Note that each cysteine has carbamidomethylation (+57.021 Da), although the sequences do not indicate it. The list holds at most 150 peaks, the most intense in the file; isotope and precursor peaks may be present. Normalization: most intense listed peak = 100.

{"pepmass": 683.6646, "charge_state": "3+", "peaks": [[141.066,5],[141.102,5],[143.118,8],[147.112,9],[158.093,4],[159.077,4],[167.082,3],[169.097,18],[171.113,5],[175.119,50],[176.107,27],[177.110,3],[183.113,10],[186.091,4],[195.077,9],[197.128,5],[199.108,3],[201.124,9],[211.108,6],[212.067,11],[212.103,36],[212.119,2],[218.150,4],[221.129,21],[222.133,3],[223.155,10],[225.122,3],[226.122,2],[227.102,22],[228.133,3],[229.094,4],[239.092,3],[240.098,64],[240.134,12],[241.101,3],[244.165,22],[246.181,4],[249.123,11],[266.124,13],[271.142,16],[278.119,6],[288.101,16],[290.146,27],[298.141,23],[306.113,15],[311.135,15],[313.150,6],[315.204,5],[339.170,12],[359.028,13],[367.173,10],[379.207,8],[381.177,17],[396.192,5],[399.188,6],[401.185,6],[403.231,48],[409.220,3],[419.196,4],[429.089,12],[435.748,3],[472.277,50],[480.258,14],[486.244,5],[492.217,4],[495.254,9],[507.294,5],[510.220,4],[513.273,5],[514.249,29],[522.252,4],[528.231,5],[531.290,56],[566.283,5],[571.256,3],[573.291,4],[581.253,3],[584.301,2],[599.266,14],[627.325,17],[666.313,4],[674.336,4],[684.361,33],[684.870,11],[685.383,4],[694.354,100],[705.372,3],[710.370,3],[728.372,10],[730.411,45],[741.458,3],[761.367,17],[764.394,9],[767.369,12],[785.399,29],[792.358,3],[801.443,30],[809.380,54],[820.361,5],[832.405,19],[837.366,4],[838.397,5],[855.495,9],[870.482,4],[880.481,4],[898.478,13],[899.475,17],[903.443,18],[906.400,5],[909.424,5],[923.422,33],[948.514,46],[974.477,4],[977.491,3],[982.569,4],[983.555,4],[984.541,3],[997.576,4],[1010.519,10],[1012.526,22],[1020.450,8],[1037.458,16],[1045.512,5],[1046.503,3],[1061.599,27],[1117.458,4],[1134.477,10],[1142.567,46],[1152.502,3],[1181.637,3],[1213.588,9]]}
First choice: FTGAHITGLNNNDYQIDR
Confidence: secure
Other possibilities: n/a
Elemental formula: C88H133N27O30; Monoisotopic mass: 2047.9712 Da; Precursor error: +0.4 ppm; Neutral mass: 2047.972 Da
Explained peaks:
y1-NH3	158.09
y1	175.12
a2	221.13
a2 iso1	222.13
b2	249.12
int GAH	266.12
y2	290.15
y5-NH3^2	339.17
int TGAH	367.17
int GAHI	379.21
y6-H2O^2	396.19
y3	403.23
int HITG	409.22
y4-H2O	513.27
y4	531.29
b6	627.33
y5	694.35
b7-H2O	710.37
b7	728.37
b8	785.40
y6-NH3	792.36
y6	809.38
a9	870.48
b9	898.48
y7-NH3	906.40
y7	923.42
b10	1012.53
y8	1037.46
y9-NH3	1134.48

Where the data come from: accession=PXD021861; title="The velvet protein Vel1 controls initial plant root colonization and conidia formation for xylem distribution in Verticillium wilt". The sample was sourced from Verticillium dahliae JR2. Sample details: strain: JR2; material: mycelium; medium: potato dextrose medium; time: 72 h growth; extract: GFP-Trap affinity pull-down. Proteolysis: trypsin. Tandem mass spectra were obtained on Q Exactive HF. Fragments with a clear isotope pattern were recalculated as singly charged ions.